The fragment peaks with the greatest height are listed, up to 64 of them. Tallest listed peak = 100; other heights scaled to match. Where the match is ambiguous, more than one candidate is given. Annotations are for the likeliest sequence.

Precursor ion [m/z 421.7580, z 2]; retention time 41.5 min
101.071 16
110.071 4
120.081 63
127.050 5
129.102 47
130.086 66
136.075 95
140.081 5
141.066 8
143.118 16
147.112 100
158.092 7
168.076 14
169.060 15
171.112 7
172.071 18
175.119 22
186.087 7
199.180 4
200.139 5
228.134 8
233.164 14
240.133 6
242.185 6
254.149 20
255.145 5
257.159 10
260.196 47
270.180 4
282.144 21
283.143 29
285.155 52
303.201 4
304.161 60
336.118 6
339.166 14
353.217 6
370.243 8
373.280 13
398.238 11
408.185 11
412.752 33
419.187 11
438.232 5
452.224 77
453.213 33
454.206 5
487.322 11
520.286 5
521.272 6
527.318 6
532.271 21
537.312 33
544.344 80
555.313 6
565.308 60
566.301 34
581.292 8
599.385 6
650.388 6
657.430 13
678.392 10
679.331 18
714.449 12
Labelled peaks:
y(1): 147.11
y(2): 260.20
y(3): 373.28
y(4): 487.32
y(5): 544.34
y(6): 657.43
y(7): 714.45
b(2): 186.09
y(1)-H2O: 129.10
y(1)-NH3: 130.09
y(2)-H2O: 242.19
y(5)-NH3: 527.32
b(2)-H2O: 168.08
b(2)-NH3: 169.06
b(3)-NH3: 282.14
b(4)-NH3: 339.17
b(5)-H2O: 452.22
b(5)-NH3: 453.21
b(6)-H2O: 565.31
b(7)-H2O: 678.39
a(1): 101.07
a(2): 158.09
precursor-H2O++: 412.75
int GL-CO: 143.12
int GL: 171.11
int GN: 172.07
int NI-CO: 200.14
int NI: 228.13
int LGN: 285.16
int LGNI: 398.24
Leading candidate: QGLGNIIK [confident, 99%]
Calculated mass: 841.5022 Da
Error: -0.8 ppm
Share of listed intensity explained: 60%
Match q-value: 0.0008
Taxon: Drosophila melanogaster
Measured neutral mass: 841.501 Da
Order taken from the database: none

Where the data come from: Sample: Drosophila melanogaster. The peptides result from digestion with trypsin. Which instrument and fragmentation? Q Exactive and HCD.